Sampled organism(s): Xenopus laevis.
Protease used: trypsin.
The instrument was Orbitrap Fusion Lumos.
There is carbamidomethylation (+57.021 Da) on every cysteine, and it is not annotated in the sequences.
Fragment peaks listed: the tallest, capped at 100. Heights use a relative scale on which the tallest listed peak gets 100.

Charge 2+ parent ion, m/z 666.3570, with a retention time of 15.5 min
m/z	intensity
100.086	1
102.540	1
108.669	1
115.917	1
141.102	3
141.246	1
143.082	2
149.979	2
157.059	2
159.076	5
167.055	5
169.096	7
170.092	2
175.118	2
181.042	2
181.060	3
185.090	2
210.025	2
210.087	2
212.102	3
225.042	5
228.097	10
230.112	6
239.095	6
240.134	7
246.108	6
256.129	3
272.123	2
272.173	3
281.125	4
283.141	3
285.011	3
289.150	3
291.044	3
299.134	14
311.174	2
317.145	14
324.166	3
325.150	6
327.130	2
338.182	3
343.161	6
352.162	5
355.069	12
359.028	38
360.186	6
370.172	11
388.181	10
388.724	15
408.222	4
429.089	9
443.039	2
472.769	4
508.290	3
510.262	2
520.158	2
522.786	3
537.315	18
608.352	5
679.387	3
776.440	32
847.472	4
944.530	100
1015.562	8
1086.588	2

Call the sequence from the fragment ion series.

The neutral mass calculated from the precursor m/z 666.3570 and charge 2+ is 1330.699 Da.

y ladder, starting at 19.018 for water plus a proton, read from the C-terminus:
y1 175.118: +156.100 = R
y2 272.173: +97.055 = P
y(n) 537.315: +265.142 = a gap, perhaps H + K
y(n) 608.352: +71.037 = A
y(n) 679.387: +71.035 = A
y(n) 776.440: +97.053 = P
y(n) 847.472: +71.032 = A
y(n) 944.530: +97.058 = P
y(n) 1015.562: +71.032 = A
Final y -> MH+: 316.14 = a gap, perhaps C(+57.02) + R

b series, N-terminal end first, starting from the mass of a proton (1.007):
b2 159.076: +158.069 = a gap, perhaps A + S, or G + T
b3 246.108: +87.032 = S
b4 317.145: +71.037 = A
b5 388.181: +71.036 = A

These singly charged ions give only part of the sequence: [gap 158.069]SAAPAPAA[gap 265.142]PR.

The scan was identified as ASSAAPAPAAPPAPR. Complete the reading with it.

158.069 = AS (calculated 158.069)
265.142 = PPA (calculated 265.143)
The whole peptide comes to 1330.699 Da, against 1330.699 measured.

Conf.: 99%
Annotation:
944.53,y10
776.44,y8
537.32,y5
388.72,y8²⁺
299.13,b4-H2O
317.15,b4
370.17,b5-H2O
228.10,b3-H2O
388.18,b5
1015.56,y11
169.10,int AP
240.13,int AAP
360.19,a5
230.11,int SAA
246.11,b3
159.08,b2
608.35,y6
472.77,y10²⁺
847.47,y9
408.22,int PAPAA
141.10,int AP-CO
679.39,y7
272.17,y2
508.29,y11²⁺
289.15,a4
212.10,int SAA-H2O
143.08,int AA
175.12,y1